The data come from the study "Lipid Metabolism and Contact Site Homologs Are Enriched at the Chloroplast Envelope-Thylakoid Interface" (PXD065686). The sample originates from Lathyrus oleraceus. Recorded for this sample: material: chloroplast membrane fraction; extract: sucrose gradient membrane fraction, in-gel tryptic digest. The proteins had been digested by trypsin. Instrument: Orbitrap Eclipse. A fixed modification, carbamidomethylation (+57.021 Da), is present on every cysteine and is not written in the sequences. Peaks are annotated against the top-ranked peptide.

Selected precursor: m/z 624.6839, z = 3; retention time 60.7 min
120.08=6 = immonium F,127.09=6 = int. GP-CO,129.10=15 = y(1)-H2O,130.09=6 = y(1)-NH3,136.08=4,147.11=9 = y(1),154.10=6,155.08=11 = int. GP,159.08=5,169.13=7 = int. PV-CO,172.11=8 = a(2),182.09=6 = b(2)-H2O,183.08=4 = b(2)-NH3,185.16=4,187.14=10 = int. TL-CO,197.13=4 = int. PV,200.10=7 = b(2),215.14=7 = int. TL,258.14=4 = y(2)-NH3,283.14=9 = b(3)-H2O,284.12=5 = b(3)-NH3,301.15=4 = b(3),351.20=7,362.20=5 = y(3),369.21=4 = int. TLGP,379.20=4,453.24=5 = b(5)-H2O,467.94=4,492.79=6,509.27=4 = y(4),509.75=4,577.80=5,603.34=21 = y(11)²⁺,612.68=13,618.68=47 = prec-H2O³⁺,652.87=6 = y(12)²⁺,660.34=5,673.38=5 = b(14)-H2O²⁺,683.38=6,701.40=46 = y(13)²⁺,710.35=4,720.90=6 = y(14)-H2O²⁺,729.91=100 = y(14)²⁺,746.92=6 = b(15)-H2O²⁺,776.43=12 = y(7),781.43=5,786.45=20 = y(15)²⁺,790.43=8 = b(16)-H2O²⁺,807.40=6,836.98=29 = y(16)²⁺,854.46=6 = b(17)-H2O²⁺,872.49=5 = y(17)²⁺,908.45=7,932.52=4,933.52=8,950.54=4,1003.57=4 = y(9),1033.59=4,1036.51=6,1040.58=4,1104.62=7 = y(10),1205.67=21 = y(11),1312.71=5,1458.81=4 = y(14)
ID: QATLGPVTTARPGIFSQK 99%
PTMs: none | Error: +1.8 ppm | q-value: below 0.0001 | Neutral mass: 1871.030 Da | Order not shown by the fragments: A10-R11, P12-I14, S16-Q17